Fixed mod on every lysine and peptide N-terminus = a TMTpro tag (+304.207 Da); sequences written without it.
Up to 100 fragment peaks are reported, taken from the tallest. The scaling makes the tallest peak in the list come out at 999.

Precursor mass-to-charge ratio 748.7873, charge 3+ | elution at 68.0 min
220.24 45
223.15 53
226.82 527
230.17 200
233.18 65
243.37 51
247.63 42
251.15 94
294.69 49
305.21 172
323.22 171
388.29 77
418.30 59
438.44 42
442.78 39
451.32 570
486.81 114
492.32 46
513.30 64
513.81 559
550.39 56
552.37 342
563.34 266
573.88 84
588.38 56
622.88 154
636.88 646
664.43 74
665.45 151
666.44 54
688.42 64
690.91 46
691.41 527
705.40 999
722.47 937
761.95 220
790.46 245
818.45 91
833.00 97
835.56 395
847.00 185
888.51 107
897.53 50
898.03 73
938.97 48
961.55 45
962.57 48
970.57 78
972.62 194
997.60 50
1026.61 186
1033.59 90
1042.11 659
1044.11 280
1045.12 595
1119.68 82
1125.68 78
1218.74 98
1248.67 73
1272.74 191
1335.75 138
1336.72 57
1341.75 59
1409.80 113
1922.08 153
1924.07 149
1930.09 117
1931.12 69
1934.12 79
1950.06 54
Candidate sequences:
1) SKSDVFHLGLTK (near certain)
Molecular formula: C84[13C]21H173N19[15N]6O27
Theoretical neutral mass: 2243.3459 Da
Precursor error: -2.6 ppm
Share of listed intensity explained: 56%
Cleavages seen: 8 of 11
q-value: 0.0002
Neutral mass: 2243.340 Da
Order not fixed by the main ion series: S1-D4
Peak labels:
705.40 → b7++
722.47 → y4
636.88 → b6++
451.32 → y1
513.81 → b4++
835.56 → y5
552.37 → y2
563.34 → b5++
790.46 → b9++
761.95 → b8++
972.62 → y6
1272.74 → b6
1026.61 → b4
847.00 → b10++
305.21 → cleaved tag
665.45 → y3
486.81 → y6++
1409.80 → b7
888.51 → b11-H2O++
1218.74 → y8
251.15 → internal-HL
1119.68 → y7
1125.68 → b5
898.03 → b11++ isotope
223.15 → internal-HL-CO
897.53 → b11++

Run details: Peptides were generated by digestion with trypsin. The peptides were measured on Orbitrap Fusion Lumos.